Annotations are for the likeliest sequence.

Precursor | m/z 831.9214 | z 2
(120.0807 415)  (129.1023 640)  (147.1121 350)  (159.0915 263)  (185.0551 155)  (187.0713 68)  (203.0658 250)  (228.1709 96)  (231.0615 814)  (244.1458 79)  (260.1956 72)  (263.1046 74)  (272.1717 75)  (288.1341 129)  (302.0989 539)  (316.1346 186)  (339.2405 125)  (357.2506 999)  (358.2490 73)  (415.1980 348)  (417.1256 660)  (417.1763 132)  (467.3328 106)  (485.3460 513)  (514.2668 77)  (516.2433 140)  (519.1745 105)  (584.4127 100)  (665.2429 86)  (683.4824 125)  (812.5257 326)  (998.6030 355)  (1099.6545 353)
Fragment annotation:
147.1121: y1 +K
260.1956: y2 +L
357.2506: y3 +P
485.3460: y4 +K
584.4127: y5 +V
683.4824: y6 +V
812.5257: y7 +E
998.6030: y8 +W
1099.6545: y9 +T
231.0615: b2 +DD
302.0989: b3 +A
417.1256: b4 +D
665.2429: b6 +FT
129.1023: y1-H2O
339.2405: y3-H2O
467.3328: y4-H2O
203.0658: a2
187.0713: internal DA
228.1709: internal VK
263.1046: internal DF
288.1341: internal TW
415.1980: internal WEV
417.1763: internal TWE
514.2668: internal WEVV
516.2433: internal TWEV
120.0807: immonium F
159.0915: immonium W
First choice: DDADFTWEVVKPLK [firm]
Molecular formula: C77H115N17O24 | Calculated mass: 1661.8301 Da | Error: -1.1 ppm | Cleavages seen: 12 of 13 | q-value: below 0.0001 | Order not shown by the fragments: none

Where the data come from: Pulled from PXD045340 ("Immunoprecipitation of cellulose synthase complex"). Taxon: Arabidopsis thaliana. Sample conditions: material: seedlings; genotype: expressing LTi6b-GFP; treatment: control bait LTi6b-GFP; time: 10 days old; extract: GFP-Trap immunoprecipitation, on-bead trypsin digest. Digested with trypsin. Run on Q Exactive, fragmented with HCD.